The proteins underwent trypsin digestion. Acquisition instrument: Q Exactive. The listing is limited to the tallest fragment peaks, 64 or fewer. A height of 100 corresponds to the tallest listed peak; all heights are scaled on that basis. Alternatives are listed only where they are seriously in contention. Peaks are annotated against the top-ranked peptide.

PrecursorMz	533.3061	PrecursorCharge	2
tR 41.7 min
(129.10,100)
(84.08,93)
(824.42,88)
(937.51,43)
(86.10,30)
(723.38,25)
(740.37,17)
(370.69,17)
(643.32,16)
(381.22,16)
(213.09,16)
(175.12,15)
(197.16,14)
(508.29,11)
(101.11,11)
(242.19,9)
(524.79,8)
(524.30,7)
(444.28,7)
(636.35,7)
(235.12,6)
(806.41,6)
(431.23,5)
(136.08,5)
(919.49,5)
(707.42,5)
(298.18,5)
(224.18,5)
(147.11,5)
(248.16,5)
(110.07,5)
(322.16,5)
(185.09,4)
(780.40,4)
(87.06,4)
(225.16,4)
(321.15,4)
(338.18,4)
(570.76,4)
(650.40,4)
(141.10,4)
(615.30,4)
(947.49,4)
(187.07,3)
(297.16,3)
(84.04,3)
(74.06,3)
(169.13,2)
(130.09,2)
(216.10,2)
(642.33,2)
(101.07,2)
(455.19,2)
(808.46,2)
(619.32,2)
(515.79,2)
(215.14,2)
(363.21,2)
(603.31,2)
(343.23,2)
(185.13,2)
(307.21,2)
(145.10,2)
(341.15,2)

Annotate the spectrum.
175.12 → y1
338.18 → y2
508.29 → y4
636.35 → y5
723.38 → y6
824.42 → y7
937.51 → y8
242.19 → b2
343.23 → b3
321.15 → y2-NH3
619.32 → y5-NH3
806.41 → y7-H2O
919.49 → y8-H2O
224.18 → b2-H2O
225.16 → b2-NH3
101.11 → a1
524.30 → parent-H2O 2+
524.79 → parent-NH3 2+
215.14 → internal-LT
216.10 → internal-SQ
74.06 → immonium T
84.04 → immonium Q-NH3
84.08 → immonium K-NH3
86.10 → immonium L/I
101.07 → immonium Q
136.08 → immonium Y

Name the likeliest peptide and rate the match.
KLTSQGIYR, 99%

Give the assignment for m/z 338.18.
The signal at m/z 338.18 is annotated y2: the last 2 residues (YR), charge 1+.

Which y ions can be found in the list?
y1, y2, y4, y5, y6, y7 and y8.

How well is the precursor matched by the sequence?
We calculate m/z 533.3062, so the error is -0.2 ppm.

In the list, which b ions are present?
b2 and b3.